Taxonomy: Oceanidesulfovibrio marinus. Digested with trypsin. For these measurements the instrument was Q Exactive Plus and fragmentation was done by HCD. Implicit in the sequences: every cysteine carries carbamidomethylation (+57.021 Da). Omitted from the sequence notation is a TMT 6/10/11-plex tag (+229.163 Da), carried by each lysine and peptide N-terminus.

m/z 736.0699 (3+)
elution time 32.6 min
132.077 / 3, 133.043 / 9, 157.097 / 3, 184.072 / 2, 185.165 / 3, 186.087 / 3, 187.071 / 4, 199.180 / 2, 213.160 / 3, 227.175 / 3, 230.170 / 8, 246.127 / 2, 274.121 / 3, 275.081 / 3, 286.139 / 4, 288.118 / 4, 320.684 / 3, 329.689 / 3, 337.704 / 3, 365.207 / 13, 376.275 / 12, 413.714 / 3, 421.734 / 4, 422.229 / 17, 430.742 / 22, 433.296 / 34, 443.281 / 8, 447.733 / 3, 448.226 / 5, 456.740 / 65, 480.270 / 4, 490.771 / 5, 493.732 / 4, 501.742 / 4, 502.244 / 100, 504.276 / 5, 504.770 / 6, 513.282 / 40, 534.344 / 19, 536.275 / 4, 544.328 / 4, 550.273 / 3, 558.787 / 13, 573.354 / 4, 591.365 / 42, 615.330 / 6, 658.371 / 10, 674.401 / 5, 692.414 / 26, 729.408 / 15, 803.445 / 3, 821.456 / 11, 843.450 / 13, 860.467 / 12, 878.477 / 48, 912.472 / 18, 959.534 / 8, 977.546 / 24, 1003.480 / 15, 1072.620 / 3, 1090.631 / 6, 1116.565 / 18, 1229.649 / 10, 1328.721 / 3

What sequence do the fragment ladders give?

The precursor m/z of 736.0699 at charge 3+ translates to a neutral mass of 2205.188 Da.

y ions in order from the C-terminus, measured from water plus a proton (19.018):
y1 376.275: +357.257 = K(+229.16)
y2 433.296: +57.021 = G
y3 534.344: +101.048 = T
y4 591.365: +57.021 = G
y5 692.414: +101.049 = T
y6 821.456: +129.042 = E
y7 878.477: +57.021 = G
y8 977.546: +99.069 = V
y9 1090.631: +113.085 = L/I
End of the y ladder to MH+: 1115.56 = unidentified residues

b ions: N-terminus first, starting mass one proton (1.007):
b(n) 443.281: +442.274 = possibly G + R, or N + V, after taking off the terminal +229.16
b(n) 544.328: +101.047 = T
b(n) 658.371: +114.043 = N
b(n) 729.408: +71.037 = A
b(n) 843.450: +114.042 = N
b(n) 1003.480: +160.030 = C(+57.02)
b(n) 1116.565: +113.085 = L/I
b(n) 1229.649: +113.084 = L/I
b(n) 1328.721: +99.072 = V

That gives [442.274 Da]TNANCLLVGETGTGK; these steps do not settle the rest. Mass does not tell L from I, so L stands for either.

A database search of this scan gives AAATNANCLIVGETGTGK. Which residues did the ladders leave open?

442.274: (+229.16)-AAA, 442.274 by calculation
Whole peptide: calculated 2205.183 Da, measured 2205.188.

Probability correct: 99%
Fragment matches: immonium C(cam) (133.043), VG internal (157.097), IV-CO internal (185.165), NA internal (186.087), GE internal (187.071), LI-CO internal (199.180), IV internal (213.160), LI internal (227.175), intact tag (230.170), CL-CO internal (246.127), CL internal (274.121), NC internal (275.081), VGE internal (286.139), GET internal (288.118), y5-H2O++ (337.704), y1+ (376.275), y2+ (433.296), b3+ (443.281), y8-H2O++ (480.270), y3+ (534.344), b4+ (544.328), y4-H2O+ (573.354), y4+ (591.365), b5+ (658.371), y5-H2O+ (674.401), y5+ (692.414), b6+ (729.408), y6-H2O+ (803.445), y6+ (821.456), b7+ (843.450), y7-H2O+ (860.467), y7+ (878.477), y8-H2O+ (959.534), y8+ (977.546), b8+ (1003.480), y9-H2O+ (1072.620), y9+ (1090.631), b9+ (1116.565), b10+ (1229.649), b11+ (1328.721)